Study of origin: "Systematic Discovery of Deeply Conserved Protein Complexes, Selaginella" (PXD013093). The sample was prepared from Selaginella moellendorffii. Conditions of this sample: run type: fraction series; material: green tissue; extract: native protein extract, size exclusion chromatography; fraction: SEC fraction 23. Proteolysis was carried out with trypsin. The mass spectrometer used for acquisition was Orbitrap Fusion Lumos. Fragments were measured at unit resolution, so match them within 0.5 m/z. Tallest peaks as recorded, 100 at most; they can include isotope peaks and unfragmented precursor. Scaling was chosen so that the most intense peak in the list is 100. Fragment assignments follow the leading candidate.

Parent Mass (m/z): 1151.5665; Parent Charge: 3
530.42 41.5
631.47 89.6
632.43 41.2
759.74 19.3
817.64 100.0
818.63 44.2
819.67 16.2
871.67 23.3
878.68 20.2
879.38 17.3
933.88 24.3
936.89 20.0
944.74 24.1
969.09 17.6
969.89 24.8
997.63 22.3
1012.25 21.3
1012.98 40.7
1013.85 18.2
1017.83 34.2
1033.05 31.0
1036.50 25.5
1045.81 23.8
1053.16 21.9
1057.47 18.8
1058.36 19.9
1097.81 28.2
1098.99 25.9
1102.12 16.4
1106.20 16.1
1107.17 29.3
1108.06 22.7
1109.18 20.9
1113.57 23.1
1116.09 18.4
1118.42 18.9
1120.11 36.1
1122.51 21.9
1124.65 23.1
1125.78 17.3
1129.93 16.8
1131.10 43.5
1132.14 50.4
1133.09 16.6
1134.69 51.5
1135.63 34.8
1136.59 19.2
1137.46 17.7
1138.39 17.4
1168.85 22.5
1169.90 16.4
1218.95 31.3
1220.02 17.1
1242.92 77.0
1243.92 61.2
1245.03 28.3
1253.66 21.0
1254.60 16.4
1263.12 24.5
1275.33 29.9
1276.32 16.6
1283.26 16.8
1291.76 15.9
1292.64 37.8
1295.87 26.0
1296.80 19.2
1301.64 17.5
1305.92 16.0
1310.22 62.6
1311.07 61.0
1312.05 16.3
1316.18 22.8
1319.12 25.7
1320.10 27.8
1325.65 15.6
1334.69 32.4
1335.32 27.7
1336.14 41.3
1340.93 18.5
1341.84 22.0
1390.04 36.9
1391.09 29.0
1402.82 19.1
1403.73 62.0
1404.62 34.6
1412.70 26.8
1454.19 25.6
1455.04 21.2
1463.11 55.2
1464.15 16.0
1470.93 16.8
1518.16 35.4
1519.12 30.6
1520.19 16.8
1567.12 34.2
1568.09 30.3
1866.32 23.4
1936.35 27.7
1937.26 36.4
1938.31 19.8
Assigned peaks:
- 530.42: y4
- 631.47: y5
- 632.43: y5 13C
- 759.74: y14(2+)
- 817.64: y7
- 818.63: y7 13C
- 871.67: b9
- 1017.83: y9
- 1057.47: y20(2+)
- 1097.81: b11
- 1168.85: b12
- 1169.90: b12 13C
- 1218.95: b25(2+)
- 1242.92: y11
- 1243.92: y11 13C
- 1291.76: y25(2+)
- 1319.12: b27(2+)
- 1340.93: b14
- 1390.04: y12
- 1391.09: y12 13C
- 1518.16: y14
- 1519.12: y14 13C
- 1567.12: b16
- 1568.09: b16 13C
- 1936.35: b20
- 1937.26: b20 13C
Peptide: LISEAGGENPEAGDLLGQLAGAM(+15.99)PQSISVTPEER [90%]
Modified residues: oxidation on M23
Elemental formula: C145H238N40O55S
Theoretical neutral mass: 3451.6777 Da
Error: -0.0 ppm
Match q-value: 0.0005